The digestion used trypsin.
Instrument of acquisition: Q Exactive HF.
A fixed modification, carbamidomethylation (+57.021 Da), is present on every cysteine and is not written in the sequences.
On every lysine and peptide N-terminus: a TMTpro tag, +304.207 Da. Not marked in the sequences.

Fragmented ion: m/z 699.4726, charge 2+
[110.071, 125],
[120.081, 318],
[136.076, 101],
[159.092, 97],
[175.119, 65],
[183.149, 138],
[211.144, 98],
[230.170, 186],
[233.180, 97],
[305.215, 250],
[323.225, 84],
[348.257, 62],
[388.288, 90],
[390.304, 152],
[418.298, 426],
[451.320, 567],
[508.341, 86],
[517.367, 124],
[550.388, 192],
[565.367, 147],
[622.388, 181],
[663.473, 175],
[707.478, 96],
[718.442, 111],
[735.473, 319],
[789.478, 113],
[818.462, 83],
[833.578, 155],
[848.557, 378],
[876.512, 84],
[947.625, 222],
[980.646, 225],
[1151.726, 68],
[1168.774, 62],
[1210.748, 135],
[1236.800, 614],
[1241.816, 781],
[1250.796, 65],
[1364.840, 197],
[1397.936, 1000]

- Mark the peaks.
  120.08 = immonium F, 305.22 = tag ion, 390.30 = a1, 418.30 = b1, 451.32 = y1, 550.39 = y2, 565.37 = b2, 622.39 = b3, 663.47 = y3, 707.48 = a4, 735.47 = b4, 833.58 = y5, 848.56 = b5, 947.63 = b6, 980.65 = y6, 1397.94 = parent

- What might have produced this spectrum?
  LFGLLVK
Match probability: 0.99

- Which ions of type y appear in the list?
  y1, y2, y3, y5 and y6.

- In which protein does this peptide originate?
  Vesicle-fusing ATPase (Nsf, Q9QUL6), residues 144 to 150; the same sequence is also encoded elsewhere (other genes: 2).

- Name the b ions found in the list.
  b1, b2, b3, b4, b5 and b6.